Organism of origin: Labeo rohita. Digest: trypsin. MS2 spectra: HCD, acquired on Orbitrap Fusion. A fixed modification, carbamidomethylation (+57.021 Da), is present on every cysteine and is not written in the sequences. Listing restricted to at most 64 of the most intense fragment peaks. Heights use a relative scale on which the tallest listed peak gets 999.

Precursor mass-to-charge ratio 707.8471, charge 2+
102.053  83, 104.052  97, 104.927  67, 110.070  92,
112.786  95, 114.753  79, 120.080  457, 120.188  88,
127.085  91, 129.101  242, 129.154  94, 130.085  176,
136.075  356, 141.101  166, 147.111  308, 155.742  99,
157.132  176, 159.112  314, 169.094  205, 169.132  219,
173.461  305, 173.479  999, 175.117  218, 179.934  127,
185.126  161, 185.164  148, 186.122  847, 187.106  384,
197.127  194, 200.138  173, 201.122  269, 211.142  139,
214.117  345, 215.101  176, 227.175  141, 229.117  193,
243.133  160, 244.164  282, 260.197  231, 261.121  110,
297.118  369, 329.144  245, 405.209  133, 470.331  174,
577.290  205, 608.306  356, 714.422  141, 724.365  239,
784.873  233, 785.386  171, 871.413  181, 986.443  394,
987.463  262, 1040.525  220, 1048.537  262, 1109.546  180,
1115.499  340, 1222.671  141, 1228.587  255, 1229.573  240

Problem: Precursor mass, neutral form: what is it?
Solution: 1413.680 Da, calculated as (m/z − 1.00728) × 2.

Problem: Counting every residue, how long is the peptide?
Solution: Number of residues: 12.

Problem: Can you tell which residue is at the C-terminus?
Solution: R, arginine.

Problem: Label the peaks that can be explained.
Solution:
m/z 102.05: Imm-E
m/z 120.08: Imm-F
m/z 159.11: a2
m/z 169.09: b2-H2O
m/z 175.12: y1
m/z 187.11: b2
m/z 405.21: y3
m/z 577.29: y5
m/z 724.37: y6
m/z 986.44: y8
m/z 1115.50: y9
m/z 1228.59: y10

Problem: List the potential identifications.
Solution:
  SVLEDFFTATER (prob. 99%)

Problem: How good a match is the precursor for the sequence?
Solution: With a calculated m/z of 707.8461, the error comes to +1.4 ppm.

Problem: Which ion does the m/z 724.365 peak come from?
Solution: The ion y6 gives the peak at m/z 724.365; it corresponds to the last 6 residues (FTATER), charge 1+.